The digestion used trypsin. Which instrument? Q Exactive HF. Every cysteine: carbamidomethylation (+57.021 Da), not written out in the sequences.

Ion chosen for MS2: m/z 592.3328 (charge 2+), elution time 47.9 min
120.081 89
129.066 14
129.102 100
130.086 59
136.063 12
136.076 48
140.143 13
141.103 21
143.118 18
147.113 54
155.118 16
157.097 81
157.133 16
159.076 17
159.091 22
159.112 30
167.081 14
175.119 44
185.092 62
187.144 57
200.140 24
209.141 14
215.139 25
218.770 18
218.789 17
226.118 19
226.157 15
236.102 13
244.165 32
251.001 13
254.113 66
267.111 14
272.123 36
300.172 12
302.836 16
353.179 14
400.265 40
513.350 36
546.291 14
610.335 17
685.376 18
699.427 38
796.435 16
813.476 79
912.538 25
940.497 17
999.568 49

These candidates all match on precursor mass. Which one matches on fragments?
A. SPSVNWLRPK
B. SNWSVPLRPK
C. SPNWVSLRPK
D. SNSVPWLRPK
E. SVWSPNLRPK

Option: A; peptide: SPSVNWLRPK. Matched fragment ions of the b and y series: 11 for A, 5 for B, 7 for C, 6 for D and 5 for E.

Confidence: firm, 99%
Assignments:
129.102 → y1-H2O
130.086 → y1-NH3
147.113 → y1
157.097 → a2
159.091 → Imm-W
167.081 → b2-H2O
185.092 → b2
244.165 → y2
254.113 → b3-H2O
272.123 → b3
300.172 → int. WL
353.179 → b4-H2O
400.265 → y3
513.350 → y4
699.427 → y5
813.476 → y6
912.538 → y7
940.497 → b8
999.568 → y8